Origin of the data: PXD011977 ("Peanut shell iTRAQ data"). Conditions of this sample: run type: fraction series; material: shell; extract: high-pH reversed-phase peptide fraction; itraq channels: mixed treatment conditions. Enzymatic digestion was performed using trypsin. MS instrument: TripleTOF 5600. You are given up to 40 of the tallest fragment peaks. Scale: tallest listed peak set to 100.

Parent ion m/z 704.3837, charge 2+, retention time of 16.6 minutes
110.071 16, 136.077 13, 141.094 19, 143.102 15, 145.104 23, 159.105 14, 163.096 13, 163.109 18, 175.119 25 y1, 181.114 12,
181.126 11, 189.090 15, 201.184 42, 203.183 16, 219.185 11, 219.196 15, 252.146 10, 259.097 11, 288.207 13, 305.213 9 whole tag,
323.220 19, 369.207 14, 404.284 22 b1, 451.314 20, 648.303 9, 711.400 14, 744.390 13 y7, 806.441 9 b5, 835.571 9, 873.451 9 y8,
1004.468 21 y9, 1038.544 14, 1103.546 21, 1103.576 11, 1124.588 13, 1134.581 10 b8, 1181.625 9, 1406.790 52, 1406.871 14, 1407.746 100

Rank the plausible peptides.
[iTRAQ8plex]-VMEAAQAEVR [99%]

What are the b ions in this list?
b1, b5 and b8.

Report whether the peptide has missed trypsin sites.
There are none.